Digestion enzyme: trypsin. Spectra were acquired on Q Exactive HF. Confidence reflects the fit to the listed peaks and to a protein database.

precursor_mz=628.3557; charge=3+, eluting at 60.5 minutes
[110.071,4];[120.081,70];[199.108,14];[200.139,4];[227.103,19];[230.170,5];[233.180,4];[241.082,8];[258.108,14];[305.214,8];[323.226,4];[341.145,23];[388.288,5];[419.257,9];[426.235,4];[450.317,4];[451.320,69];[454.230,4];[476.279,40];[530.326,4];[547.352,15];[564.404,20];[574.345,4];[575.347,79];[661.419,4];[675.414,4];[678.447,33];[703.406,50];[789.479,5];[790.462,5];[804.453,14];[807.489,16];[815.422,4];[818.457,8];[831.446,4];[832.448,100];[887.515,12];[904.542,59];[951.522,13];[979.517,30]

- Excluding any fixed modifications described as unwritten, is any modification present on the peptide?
  Yes. The peptide carries the following: a TMTpro tag on the N-terminus and a TMTpro tag on K11.

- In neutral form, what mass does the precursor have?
  Subtract 1.00728 from the m/z and multiply the result by 3: 1882.045 Da.

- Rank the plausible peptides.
  (+304.21)-NGVQEFPENIK(+304.21)
Confidence in the match: 0.99

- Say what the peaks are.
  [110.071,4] unassigned;[120.081,70] imm. F;[199.108,14] int(PE-CO);[200.139,4] unassigned;[227.103,19] int(PE);[230.170,5] unassigned;[233.180,4] unassigned;[241.082,8] unassigned;[258.108,14] int(QE);[305.214,8] intact tag;[323.226,4] unassigned;[341.145,23] int(PEN);[388.288,5] unassigned;[419.257,9] b1;[426.235,4] unassigned;[450.317,4] unassigned;[451.320,69] y1;[454.230,4] int(PENI);[476.279,40] b2;[530.326,4] unassigned;[547.352,15] a3;[564.404,20] y2;[574.345,4] unassigned;[575.347,79] b3;[661.419,4] y3-NH3;[675.414,4] a4;[678.447,33] y3;[703.406,50] b4;[789.479,5] y4-H2O;[790.462,5] y4-NH3;[804.453,14] a5;[807.489,16] y4;[815.422,4] b5-NH3;[818.457,8] unassigned;[831.446,4] unassigned;[832.448,100] b5;[887.515,12] y5-NH3;[904.542,59] y5;[951.522,13] a6;[979.517,30] b6

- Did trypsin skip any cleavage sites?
  No missed cleavages.

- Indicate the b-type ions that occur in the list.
  b1, b2, b3, b4, b5 and b6.

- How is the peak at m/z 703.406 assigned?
  It is b4 at m/z 703.406: the first 4 residues (NGVQ), charge 1+.

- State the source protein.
  Leucine-rich repeat-containing protein 7 (Lrrc7, P70587), residues 102 to 112 (shared; other genes: 4).